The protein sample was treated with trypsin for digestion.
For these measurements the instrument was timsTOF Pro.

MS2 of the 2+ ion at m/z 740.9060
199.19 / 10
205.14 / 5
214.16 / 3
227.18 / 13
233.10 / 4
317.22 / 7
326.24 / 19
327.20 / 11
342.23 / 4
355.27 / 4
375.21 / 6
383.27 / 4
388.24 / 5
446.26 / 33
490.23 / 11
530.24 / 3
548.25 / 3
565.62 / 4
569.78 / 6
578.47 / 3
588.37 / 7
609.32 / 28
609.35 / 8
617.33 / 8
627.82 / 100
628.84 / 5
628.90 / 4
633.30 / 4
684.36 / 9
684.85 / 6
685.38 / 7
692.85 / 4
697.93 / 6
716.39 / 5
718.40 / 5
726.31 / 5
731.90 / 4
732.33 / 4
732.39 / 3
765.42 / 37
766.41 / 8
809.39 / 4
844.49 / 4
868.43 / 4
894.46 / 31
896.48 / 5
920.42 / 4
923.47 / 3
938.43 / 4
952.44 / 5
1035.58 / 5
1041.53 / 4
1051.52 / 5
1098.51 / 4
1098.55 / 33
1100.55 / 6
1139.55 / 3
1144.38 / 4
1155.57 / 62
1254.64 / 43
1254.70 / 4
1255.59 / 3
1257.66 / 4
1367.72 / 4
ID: LIVGGFEGVYEIGK, confident, 99%
Intensity explained: 68%
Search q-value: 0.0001
Measured neutral mass: 1479.797 Da
Order not shown by the fragments: G8-V9, I12-K14
Matched peaks: 227.18: b2 | 317.22: y3 | 326.24: b3 | 327.20: internal-IVGG | 355.27: a4 | 383.27: b4 | 446.26: y4 | 569.78: y11-NH3^2+ | 609.32: y5 | 627.82: y12^2+ | 684.36: y13^2+ | 731.90: parent-H2O^2+ | 732.39: parent-NH3^2+ | 765.42: y7 | 894.46: y8 | 1041.53: y9 | 1098.55: y10 | 1155.57: y11 | 1254.64: y12 | 1367.72: y13